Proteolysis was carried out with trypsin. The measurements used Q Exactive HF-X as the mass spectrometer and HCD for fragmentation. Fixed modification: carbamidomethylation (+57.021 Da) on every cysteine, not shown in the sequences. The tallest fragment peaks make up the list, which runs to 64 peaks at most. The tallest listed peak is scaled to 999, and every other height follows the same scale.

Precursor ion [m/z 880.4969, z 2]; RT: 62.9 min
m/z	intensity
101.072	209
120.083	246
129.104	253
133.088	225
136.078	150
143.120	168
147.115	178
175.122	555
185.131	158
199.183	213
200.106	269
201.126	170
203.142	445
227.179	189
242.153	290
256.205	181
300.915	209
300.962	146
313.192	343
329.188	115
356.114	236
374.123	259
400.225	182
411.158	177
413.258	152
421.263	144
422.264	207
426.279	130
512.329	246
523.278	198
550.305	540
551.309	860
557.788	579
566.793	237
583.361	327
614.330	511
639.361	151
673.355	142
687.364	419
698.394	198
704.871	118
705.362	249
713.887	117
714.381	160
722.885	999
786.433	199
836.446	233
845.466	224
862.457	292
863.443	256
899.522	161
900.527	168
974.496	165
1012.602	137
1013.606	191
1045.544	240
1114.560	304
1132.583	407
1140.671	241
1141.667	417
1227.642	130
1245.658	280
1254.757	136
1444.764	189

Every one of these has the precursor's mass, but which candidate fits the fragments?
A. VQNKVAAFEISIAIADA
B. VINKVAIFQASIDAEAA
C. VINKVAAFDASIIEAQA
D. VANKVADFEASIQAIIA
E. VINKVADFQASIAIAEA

Answer: D
Matched b and y fragment ions: 0 for A, 1 for B, 1 for C, 15 for D and 0 for E.

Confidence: 0.99
Labelled peaks: imm. Q 101.072 | imm. F 120.083 | a2 143.120 | y2-H2O 185.131 | internal II-CO 199.183 | internal QA 200.106 | internal SI 201.126 | y2 203.142 | internal II 227.179 | internal IQ 242.153 | internal IQA 313.192 | internal SIQ 329.188 | internal ASIQ 400.225 | b4 413.258 | internal IQAI 426.279 | b5 512.329 | b10++ 523.278 | b11-H2O++ 557.788 | b11++ 566.793 | b6 583.361 | b12-H2O++ 614.330 | b13++ 687.364 | b7 698.394 | b14-H2O++ 713.887 | b14-NH3++ 714.381 | b14++ 722.885 | y15-H2O++ 786.433 | b8 845.466 | b9 974.496 | b10 1045.544 | b11-H2O 1114.560 | b11 1132.583 | b12-H2O 1227.642 | b12 1245.658 | b14 1444.764